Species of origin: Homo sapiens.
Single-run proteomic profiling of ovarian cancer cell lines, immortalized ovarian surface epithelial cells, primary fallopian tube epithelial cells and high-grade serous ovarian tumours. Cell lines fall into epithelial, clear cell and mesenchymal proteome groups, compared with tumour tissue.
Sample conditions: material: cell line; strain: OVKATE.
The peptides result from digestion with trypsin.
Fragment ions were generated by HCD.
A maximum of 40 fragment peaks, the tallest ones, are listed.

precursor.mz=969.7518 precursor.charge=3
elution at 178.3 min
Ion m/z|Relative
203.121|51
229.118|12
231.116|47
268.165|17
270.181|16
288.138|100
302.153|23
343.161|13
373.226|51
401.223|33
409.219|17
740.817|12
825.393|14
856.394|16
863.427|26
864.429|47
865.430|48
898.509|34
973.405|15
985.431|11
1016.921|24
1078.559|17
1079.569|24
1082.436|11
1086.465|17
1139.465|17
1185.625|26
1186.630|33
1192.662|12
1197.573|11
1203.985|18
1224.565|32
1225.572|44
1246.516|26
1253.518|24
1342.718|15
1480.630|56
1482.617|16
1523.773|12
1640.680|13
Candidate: VMGIVENMSGFTC(+57.02)PHC(+57.02)TEC(+57.02)TSVFSR isolated at M+1, 90%
Mods: carbamidomethylation on C13, carbamidomethylation on C16 and carbamidomethylation on C19
Chemical formula: C120H188N34O40S5
Theoretical neutral mass: 2905.2326 Da
Species: Homo sapiens
Residues the ladder does not order: V1-M2, G10-T12, P14-H15, C16-T17, C19-V22, F23-R25
Assigned peaks: 203.121 -> a2 | 229.118 -> int(VE) | 231.116 -> b2 | 270.181 -> int(GIV) | 288.138 -> b3 | 302.153 -> int(MGI) | 343.161 -> int(VEN) | 373.226 -> a4 | 401.223 -> b4 | 409.219 -> y3 | 740.817 -> y12^2 | 856.394 -> y7 | 973.405 -> y16^2 | 985.431 -> y8 | 1016.921 -> y17^2 | 1082.436 -> y18^2 | 1139.465 -> y19^2 | 1203.985 -> y20^2 | 1246.516 -> y10 | 1253.518 -> y21^2 | 1480.630 -> y12 | 1640.680 -> y13